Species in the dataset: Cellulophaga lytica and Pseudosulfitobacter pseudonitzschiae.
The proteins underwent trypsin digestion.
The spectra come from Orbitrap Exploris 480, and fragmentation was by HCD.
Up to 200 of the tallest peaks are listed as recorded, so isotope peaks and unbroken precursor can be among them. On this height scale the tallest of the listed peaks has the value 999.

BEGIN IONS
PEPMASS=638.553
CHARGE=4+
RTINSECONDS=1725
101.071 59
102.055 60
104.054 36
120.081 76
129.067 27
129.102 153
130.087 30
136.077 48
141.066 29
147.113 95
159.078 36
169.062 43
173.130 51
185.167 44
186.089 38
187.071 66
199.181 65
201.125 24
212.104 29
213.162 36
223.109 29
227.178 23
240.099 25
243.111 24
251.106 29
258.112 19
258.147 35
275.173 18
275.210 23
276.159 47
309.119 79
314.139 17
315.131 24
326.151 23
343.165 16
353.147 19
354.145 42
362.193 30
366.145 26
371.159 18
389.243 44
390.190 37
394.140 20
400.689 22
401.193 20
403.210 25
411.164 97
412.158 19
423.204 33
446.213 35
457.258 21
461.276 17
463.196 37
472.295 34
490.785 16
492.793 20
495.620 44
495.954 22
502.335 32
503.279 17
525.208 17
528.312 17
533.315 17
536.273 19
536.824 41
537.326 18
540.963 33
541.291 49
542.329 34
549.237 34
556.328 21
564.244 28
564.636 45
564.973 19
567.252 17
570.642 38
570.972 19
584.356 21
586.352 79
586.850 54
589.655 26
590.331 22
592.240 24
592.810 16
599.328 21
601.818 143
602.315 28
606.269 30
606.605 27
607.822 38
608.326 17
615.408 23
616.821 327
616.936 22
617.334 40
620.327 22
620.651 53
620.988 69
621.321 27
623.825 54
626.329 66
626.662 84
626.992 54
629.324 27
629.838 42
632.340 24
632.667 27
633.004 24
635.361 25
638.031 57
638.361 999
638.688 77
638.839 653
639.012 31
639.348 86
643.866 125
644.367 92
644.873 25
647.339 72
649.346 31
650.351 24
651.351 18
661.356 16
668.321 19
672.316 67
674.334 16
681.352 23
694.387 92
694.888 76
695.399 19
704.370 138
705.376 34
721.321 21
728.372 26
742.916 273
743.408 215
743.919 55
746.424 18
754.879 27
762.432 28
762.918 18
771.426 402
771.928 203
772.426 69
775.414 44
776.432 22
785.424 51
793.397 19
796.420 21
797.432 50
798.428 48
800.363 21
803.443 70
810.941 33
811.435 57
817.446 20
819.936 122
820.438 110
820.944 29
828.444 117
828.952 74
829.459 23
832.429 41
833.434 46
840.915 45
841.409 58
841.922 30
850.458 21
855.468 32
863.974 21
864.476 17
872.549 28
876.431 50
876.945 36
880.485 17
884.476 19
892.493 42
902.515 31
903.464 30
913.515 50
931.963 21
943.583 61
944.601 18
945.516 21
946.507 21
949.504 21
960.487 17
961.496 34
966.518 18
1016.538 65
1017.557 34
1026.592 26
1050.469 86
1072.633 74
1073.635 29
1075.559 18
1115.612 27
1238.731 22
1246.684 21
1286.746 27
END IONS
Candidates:
#1 MKDAPEQAGDFDMVLQNAEGEKK, probable
PTMs: none | Chemical formula: C107H171N29O39S2 | Backbone bonds with an ion: 15 of 22 | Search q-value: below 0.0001 | Protein: Oxidoreductase domain protein (Celly_3276, F0RF76) | Protein positions: 244-266 | Observed mass: 2550.183 Da | Order not shown by the fragments: M1-A4, P5-E6, G9-D10, A18-E19, G20-E21
Identified fragments:
  147.113 y1
  275.210 y2
  461.276 y4
  661.356 y6
  775.414 y7
  903.464 y8
  1016.538 y9
  1115.612 y10
  623.825 y11++
  681.352 y12++
  754.879 y13++
  840.915 y15++
  876.431 y16++
  446.213 b4
  672.316 b6
  800.363 b7
  400.689 b7++
  129.102 y1-H2O
  130.087 y1-NH3
  101.071 Imm-Q
  102.055 Imm-E
  104.054 Imm-M
  120.081 Imm-F
  401.193 b7++ 13C